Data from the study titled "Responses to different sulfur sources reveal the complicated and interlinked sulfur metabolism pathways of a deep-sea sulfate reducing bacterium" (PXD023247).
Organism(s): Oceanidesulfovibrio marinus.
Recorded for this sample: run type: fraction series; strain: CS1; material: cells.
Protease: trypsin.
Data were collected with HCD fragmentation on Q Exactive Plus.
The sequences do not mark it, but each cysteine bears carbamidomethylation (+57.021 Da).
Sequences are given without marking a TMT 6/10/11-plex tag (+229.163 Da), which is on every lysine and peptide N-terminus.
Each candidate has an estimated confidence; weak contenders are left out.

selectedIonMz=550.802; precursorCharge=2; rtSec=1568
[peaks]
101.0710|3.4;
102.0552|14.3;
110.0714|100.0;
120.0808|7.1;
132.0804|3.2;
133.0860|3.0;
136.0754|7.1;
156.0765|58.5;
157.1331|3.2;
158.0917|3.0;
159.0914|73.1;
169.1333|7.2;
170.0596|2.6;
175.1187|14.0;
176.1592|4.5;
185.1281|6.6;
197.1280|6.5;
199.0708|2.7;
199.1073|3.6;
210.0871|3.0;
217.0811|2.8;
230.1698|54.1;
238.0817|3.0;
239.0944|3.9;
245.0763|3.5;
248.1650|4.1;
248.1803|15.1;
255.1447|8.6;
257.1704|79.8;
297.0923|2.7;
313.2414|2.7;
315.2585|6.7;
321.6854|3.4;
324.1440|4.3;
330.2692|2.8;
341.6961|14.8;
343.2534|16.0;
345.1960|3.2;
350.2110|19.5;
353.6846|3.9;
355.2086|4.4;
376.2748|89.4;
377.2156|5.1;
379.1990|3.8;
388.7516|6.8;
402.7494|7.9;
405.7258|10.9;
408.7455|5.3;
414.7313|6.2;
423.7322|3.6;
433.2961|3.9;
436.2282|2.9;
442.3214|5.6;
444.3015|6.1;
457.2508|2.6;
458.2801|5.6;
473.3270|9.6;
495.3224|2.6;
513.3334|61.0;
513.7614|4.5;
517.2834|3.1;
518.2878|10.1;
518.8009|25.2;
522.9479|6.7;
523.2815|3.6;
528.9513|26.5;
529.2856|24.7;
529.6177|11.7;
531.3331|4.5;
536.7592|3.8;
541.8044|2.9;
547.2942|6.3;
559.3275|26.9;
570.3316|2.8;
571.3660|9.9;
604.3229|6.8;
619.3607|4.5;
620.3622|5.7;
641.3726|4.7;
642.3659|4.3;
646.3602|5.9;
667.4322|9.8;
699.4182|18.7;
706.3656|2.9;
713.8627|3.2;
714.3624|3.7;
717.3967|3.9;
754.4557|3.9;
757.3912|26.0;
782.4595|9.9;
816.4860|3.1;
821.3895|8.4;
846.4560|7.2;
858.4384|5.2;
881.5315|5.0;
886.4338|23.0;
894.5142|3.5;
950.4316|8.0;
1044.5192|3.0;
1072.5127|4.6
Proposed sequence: DLIQM[Oxidation]VH, probability 70%
Measured neutral mass: 1099.589 Da
Annotated peaks: imm. Q (101.07); imm. H (110.07); y1 (156.08); cleaved tag (230.17); y2 (255.14); b1 (345.20); b2 (458.28); parent-CH4SO^2+ (518.80); b3 (571.37); b4 (699.42); b5-CH4SO (782.46); b5 (846.46); b6-CH4SO (881.53)